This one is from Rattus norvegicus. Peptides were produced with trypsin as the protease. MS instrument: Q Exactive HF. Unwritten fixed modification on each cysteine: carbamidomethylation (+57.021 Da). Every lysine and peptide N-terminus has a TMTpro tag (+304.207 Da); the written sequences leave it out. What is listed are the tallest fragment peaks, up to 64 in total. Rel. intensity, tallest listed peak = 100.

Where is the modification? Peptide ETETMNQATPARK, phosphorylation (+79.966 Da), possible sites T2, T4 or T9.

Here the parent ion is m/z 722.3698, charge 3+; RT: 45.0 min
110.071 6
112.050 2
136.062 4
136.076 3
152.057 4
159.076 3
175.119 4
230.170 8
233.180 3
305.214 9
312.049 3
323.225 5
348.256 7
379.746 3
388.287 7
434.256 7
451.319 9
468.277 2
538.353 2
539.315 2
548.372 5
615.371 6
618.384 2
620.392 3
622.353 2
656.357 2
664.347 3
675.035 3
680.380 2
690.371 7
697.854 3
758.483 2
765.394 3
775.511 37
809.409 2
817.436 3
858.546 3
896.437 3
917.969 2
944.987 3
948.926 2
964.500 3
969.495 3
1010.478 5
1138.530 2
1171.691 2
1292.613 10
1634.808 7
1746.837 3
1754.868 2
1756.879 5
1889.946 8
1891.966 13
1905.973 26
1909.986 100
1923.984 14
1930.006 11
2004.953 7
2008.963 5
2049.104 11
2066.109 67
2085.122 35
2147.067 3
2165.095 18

Evidence: b(4) at 765.394, b(5) at 896.437 and b(6) at 1010.478. Fits T9. Does not fit T4. For b(4) at 765.394, b(5) at 896.437 and b(6) at 1010.478, T9 gives a match and placement on T2 gives none. Result: site T9, ETETMNQAT[Phospho]PARK.

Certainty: high, 99%
Peak assignments:
305.214 intact tag
379.746 y(4)-NH3 2+
434.256 b(1)
451.319 y(1)
664.347 b(3)
758.483 y(4)-NH3
765.394 b(4)
775.511 y(4)
817.436 y(12)-H3PO4 2+
858.546 y(5)-H3PO4
896.437 b(5)
1010.478 b(6)
1138.530 b(7)
1171.691 y(8)-H3PO4
1292.613 b(9)-H3PO4
2165.095 precursor